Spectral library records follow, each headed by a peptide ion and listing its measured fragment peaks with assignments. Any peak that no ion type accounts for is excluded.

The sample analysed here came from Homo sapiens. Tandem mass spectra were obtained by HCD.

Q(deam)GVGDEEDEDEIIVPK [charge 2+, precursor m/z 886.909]
(102.055,0.13)[a1] (129.103,0.23)[y1-H2O] (130.086,0.04)[y1-NH3] (147.113,0.14)[y1] (157.097,0.03)[int. GV]
(159.077,0.03)[a2] (169.061,0.06)[b2-H2O] (173.056,0.03)[int. GD] (187.072,0.24)[b2] (197.129,0.03)[int. VP]
(217.082,0.03)[int. DE-CO] (226.155,0.14)[y2-H2O] (231.098,0.23)[int. EE-CO] (241.082,0.07)[int. EE-H2O] (244.166,1.00)[y2]
(245.077,0.07)[int. DE] (258.145,0.04)[a3] (259.093,0.13)[int. EE] (268.129,0.12)[b3-H2O] (272.125,0.06)[int. VGD]
(286.140,0.05)[b3] (302.099,0.04)[int. GDE] (325.151,0.06)[b4-H2O] (343.234,0.25)[y3] (440.178,0.12)[b5-H2O]
(456.318,0.07)[y4] (489.145,0.04)[int. DEED] (569.220,0.05)[b6-H2O] (569.403,0.03)[y5] (698.261,0.04)[b7-H2O]
(813.473,0.04)[y7] (942.337,0.03)[b9-H2O] (942.517,0.04)[y8] (1057.361,0.03)[b10-H2O] (1057.543,0.09)[y9]
(1186.408,0.04)[b11-H2O] (1186.586,0.08)[y10] (1204.412,0.05)[b11] (1315.623,0.08)[y11] (1317.486,0.03)[b12]
(1430.651,0.04)[y12] (1487.678,0.09)[y13]
Estimated confidence: near certain, 99%

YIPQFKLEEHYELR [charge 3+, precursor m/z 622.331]
(110.072,0.09)[H immonium] (120.082,0.26)[F immonium] (136.077,0.77)[Y immonium] (175.121,0.19)[y1] (215.141,0.20)[int. LE-CO]
(225.125,0.13)[int. LE-H2O] (243.137,0.08)[int. LE] (249.162,0.81)[a2] (277.157,0.19)[b2] (288.206,0.27)[y2]
(373.190,0.09)[int. PQF] (414.709,0.07)[y6-H2O++] (530.280,0.13)[y12+++] (530.614,0.17)[y12+++ isotope] (544.777,0.08)[y8++]
(545.278,0.08)[y8++ isotope] (580.316,0.26)[y4] (608.826,0.45)[y9++] (717.372,0.17)[y5] (786.410,0.09)[y12-NH3++]
(794.918,1.00)[y12++] (846.418,0.20)[y6] (975.462,0.39)[y7] (1088.548,0.50)[y8] (1216.648,0.27)[y9]
Estimated confidence: near certain, 99%